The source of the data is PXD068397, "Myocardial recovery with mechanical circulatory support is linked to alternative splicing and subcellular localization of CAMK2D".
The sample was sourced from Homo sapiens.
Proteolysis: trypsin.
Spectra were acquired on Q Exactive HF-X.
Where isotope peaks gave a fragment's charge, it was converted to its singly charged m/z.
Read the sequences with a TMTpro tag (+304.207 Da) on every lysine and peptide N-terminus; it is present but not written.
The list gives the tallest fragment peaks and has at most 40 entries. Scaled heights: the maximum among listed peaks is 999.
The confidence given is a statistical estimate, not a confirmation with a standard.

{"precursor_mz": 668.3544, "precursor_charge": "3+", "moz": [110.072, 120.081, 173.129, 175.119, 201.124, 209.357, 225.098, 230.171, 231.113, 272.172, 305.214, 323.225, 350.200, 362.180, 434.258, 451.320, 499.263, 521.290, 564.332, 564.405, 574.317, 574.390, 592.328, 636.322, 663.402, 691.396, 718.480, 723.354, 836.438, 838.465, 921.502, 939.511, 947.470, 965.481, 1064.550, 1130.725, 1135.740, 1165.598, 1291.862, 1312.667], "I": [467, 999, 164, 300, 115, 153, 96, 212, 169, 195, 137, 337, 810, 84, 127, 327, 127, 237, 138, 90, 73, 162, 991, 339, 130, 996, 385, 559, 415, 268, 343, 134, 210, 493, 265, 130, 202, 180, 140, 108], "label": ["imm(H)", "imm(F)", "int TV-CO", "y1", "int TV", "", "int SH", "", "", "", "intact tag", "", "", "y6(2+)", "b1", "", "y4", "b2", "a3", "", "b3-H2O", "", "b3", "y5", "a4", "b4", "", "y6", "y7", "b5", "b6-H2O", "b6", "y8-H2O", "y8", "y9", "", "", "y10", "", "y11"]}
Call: ESAVFTVELSHD(-h2o)NIR (0.85); alternatively anything else (0.15)
Modified residues: dehydration on D12 | Calculated monoisotopic mass: 2002.0444 Da | Matched intensity: 72% | Bond coverage: 12 of 14 | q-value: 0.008 | Measured neutral mass: 2002.041 Da